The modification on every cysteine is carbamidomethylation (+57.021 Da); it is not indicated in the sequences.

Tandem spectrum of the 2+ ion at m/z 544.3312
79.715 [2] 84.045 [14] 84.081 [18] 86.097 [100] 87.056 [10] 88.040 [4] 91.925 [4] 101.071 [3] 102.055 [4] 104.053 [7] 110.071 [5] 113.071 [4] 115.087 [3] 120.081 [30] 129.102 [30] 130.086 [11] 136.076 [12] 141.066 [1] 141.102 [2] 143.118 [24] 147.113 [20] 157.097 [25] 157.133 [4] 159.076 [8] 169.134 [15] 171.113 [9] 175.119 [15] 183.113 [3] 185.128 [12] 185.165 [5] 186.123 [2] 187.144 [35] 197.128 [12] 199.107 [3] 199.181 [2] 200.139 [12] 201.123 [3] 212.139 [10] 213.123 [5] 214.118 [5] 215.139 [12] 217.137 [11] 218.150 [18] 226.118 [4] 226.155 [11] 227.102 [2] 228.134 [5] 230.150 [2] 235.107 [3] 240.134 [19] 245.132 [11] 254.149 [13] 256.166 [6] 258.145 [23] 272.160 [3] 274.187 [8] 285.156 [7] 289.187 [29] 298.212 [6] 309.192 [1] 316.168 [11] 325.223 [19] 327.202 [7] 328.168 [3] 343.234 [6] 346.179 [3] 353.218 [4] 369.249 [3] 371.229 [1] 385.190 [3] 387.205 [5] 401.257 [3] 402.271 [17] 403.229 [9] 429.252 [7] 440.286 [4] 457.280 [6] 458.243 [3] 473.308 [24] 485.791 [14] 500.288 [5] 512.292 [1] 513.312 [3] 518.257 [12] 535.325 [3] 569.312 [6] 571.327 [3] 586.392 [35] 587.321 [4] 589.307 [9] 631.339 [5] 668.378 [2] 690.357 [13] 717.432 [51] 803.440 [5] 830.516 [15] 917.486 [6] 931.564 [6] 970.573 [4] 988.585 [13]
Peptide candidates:
#1 VGTLMLAIAAK: 0.99
Monoisotopic mass: 1086.6471 Da | Error: +0.7 ppm | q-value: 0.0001 | From protein: Methylthioribose-1-phosphate isomerase (gcn, B5Y9H1) | Taxon: Coprothermobacter proteolyticus | Observed mass: 1086.648 Da | Order not shown by the fragments: none
Peak assignments:
immonium K-NH3: 84.081
immonium L/I: 86.097
immonium M: 104.053
a2: 129.102
y1-NH3: 130.086
internal-GT-H2O: 141.066
y1: 147.113
b2: 157.097
internal-LA-CO: 157.133
internal-GT: 159.076
internal-LA: 185.128
internal-TL-CO: 187.144
internal-TL-H2O: 197.128
y2-H2O: 200.139
y2-NH3: 201.123
internal-TL: 215.139
internal-LM-CO: 217.137
y2: 218.150
a3: 230.150
b3-H2O: 240.134
internal-LM: 245.132
internal-AIA: 256.166
b3: 258.145
y3-NH3: 272.160
y3: 289.187
internal-LAI: 298.212
internal-MLA: 316.168
internal-AIAA: 327.202
internal-TLM-H2O: 328.168
a4: 343.234
internal-TLM: 346.179
b4-H2O: 353.218
internal-LAIA: 369.249
b4: 371.229
y4: 402.271
internal-LMLA: 429.252
y9-H2O++: 457.280
y5: 473.308
y10-H2O++: 485.791
precursor-H2O++: 535.325
y6: 586.392
b7-H2O: 668.378
y7: 717.432
y8: 830.516
y9: 931.564
y10-H2O: 970.573
y10: 988.585

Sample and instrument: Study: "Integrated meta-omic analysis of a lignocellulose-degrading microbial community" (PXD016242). Protease: trypsin. The mass spectrometer used was Q Exactive, with HCD as the fragmentation method.